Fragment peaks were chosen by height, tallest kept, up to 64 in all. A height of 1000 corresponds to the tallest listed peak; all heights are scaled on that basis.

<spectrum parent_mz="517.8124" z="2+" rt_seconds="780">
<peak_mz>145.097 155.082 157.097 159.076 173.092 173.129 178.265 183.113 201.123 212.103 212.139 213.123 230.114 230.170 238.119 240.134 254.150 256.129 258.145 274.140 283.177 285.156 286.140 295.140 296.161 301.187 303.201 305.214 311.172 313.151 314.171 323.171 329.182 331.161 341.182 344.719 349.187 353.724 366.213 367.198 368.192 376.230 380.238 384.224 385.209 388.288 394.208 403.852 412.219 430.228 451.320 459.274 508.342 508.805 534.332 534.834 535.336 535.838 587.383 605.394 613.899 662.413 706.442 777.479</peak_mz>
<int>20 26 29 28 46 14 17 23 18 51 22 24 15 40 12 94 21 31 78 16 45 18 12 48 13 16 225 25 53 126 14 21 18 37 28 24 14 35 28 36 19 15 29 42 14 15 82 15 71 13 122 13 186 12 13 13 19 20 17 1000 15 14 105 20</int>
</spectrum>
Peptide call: VGTATPGK(tmtpro)
Probability correct: 0.99
Alternative assignments: none
Mods: a TMTpro tag on K8 | Molecular formula: C39[13C]7H80N10[15N]2O14 | Mass error: +1.0 ppm | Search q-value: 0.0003 | Observed mass: 1033.610 Da | Stretches of unproven order: V1-G2
Annotation: y1 451.320, y2 508.342, y3 605.394, y4 706.442, y4 2+ 353.724, y5 777.479, b2 157.097, b3 258.145, b4 329.182, b5 430.228, y3-H2O 587.383, y4-H2O 2+ 344.719, y5-H2O 2+ 380.238, y7-H2O 2+ 459.274, b3-H2O 240.134, b4-H2O 311.172, b5-H2O 412.219, a4 301.187, p-H2O 2+ 508.805, internal-TA-CO 145.097, internal-PG 155.082, internal-GT 159.076, internal-TA 173.092, internal-GTA-H2O 212.103, internal-GTA 230.114, internal-TPG-H2O 238.119, internal-TPG 256.129, internal-TAT 274.140, internal-GTAT 331.161, tag ion 305.214

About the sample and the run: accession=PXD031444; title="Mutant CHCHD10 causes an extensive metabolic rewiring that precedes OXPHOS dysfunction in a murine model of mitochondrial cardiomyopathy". The analysed material came from Mus musculus. Sample conditions: material: heart. Digestion was done with trypsin. Spectra were recorded on Orbitrap Fusion Lumos using HCD fragmentation.